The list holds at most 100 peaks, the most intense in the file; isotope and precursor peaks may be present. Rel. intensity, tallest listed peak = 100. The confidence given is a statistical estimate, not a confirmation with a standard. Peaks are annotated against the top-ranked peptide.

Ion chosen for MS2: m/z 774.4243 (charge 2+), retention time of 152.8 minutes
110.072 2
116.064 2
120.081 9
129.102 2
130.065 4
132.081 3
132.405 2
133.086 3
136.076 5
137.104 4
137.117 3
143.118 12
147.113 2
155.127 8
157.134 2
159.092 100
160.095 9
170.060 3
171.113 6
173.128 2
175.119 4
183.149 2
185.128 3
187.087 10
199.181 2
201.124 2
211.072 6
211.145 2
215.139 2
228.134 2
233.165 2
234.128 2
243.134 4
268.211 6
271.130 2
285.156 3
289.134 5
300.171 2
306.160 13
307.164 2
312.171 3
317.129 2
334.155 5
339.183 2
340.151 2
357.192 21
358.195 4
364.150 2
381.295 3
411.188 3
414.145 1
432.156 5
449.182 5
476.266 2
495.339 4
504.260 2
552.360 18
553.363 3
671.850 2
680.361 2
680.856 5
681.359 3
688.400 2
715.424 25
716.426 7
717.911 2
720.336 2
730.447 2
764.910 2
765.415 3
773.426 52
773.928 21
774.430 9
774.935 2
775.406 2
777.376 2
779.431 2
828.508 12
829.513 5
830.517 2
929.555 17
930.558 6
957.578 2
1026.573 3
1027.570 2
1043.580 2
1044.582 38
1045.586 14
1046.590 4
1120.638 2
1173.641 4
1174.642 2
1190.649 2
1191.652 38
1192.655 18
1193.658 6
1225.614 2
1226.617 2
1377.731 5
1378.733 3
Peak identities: [(120.081, "imm F"), (136.076, "imm Y"), (137.117, "y1-H2O"), (143.118, "a2"), (155.127, "y1"), (159.092, "imm W"), (160.095, "imm W isotope"), (171.113, "b2"), (215.139, "int TL"), (228.134, "int NL"), (268.211, "y2"), (285.156, "int GNL"), (300.171, "int LW"), (306.160, "int WF-CO"), (307.164, "int WF-CO isotope"), (334.155, "int WF"), (339.183, "b3-H2O"), (357.192, "b3"), (358.195, "b3 isotope"), (364.150, "int FDT"), (381.295, "y3"), (449.182, "int WFD"), (476.266, "a4"), (495.339, "y4"), (504.260, "b4"), (552.360, "y5"), (553.363, "y5 isotope"), (680.361, "y11-H2O++"), (680.856, "y11-NH3++"), (681.359, "y11-NH3++ isotope"), (715.424, "y6"), (716.426, "y6 isotope"), (720.336, "b6"), (765.415, "prec-H2O++"), (828.508, "y7"), (829.513, "y7 isotope"), (830.517, "y7 2nd isotope"), (929.555, "y8"), (930.558, "y8 isotope"), (1026.573, "y9-H2O"), (1027.570, "y9-H2O isotope"), (1044.582, "y9"), (1045.586, "y9 isotope"), (1046.590, "y9 2nd isotope"), (1173.641, "y10-H2O"), (1174.642, "y10-H2O isotope"), (1191.652, "y10"), (1192.655, "y10 isotope"), (1193.658, "y10 2nd isotope"), (1377.731, "y11"), (1378.733, "y11 isotope")]
Rank 1: GLWFDTLYGNLLK(+8) (confidence 0.99)
Mods: a heavy SILAC label on K13; Molecular formula: C69[13C]6H110N14[15N]2O19; Monoisotopic mass: 1546.8275 Da; Intensity explained: 70%; Bond coverage: 11 of 12; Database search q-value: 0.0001; Measured neutral mass: 1546.834 Da

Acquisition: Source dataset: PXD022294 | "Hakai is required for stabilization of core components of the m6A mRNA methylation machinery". This one is from Drosophila melanogaster. Digest: trypsin. The mass spectrometer used was Q Exactive Plus, with HCD as the fragmentation method.